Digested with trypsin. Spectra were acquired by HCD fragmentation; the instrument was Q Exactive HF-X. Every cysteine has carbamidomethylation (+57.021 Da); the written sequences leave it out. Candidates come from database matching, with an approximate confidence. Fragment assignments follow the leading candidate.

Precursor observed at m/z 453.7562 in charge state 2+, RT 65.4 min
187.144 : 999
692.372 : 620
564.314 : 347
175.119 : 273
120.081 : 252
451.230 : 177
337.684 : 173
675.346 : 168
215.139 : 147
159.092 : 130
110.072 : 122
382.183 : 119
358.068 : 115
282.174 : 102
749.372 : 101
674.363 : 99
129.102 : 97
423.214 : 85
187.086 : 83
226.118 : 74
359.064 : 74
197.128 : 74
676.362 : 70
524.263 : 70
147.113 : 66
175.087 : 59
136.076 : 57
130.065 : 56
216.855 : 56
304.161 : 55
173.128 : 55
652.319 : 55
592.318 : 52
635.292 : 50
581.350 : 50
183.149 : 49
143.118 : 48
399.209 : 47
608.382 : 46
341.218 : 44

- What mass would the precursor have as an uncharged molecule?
  905.498 Da, obtained as 2 × (m/z − 1.00728).

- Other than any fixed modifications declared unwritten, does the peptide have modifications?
  No, nothing to report.

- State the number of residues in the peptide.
  A total of 7 residues.

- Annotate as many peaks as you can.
  y(1) +R 175.12, y(2) +E 304.16, y(3) +F 451.23, y(4) +L 564.31, y(5) +Q 692.37, b(2) +TL 215.14, y(5)-H2O 674.36, y(5)-NH3 675.35, y(5)-H2O++ 337.68, b(2)-H2O 197.13, a(2) 187.14, Imm-F 120.08

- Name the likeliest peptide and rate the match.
  1. TLQLFER, probability 99%